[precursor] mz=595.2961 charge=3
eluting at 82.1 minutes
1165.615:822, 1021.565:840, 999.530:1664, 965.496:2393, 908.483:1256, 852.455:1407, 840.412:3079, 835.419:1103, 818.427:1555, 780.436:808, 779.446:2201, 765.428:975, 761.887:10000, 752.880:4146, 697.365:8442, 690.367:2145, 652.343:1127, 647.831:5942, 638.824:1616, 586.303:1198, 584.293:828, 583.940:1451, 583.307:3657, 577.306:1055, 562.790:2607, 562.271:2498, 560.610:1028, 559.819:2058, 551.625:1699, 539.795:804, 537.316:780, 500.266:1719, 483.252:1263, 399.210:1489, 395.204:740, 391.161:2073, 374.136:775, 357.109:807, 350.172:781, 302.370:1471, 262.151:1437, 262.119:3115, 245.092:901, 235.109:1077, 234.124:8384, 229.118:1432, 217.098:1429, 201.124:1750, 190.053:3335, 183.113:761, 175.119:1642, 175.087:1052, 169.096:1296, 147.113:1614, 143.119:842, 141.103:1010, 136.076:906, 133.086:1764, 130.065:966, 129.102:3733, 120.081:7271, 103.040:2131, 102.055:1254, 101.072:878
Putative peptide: NFEVESLFQKYHSR
P(correct): 99%
Other contenders: none
Modifications: none; Molecular formula: C81H118N22O24; Theoretical neutral mass: 1782.8689 Da; Precursor error: -1.4 ppm; Share of listed intensity explained: 61%; Backbone bonds with an ion: 13 of 13; Protein's organism: Homo sapiens; Observed mass: 1782.866 Da; Residues whose order the peaks leave open: none
Fragment annotation:
mz,ion
101.072,imm. Q
102.055,imm. E
120.081,imm. F
136.076,imm. Y
175.119,y1
183.113,int. SL-H2O
201.124,int. SL
229.118,int. EV
234.124,a2
245.092,b2-NH3
262.119,b2
262.151,y2
374.136,b3-NH3
391.161,b3
399.210,y3
483.252,y7²⁺
539.795,y8²⁺
562.271,y4
583.307,y9²⁺
638.824,y10-H2O²⁺
647.831,y10²⁺
690.367,y5
697.365,y11²⁺
752.880,y12-H2O²⁺
761.887,y12²⁺
818.427,y6
835.419,y13²⁺
965.496,y7
1165.615,y9

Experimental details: Material from Homo sapiens was analysed. Experimental condition: material: cultured breast cancer cells. Digestion protease: trypsin. Fragmentation | HCD.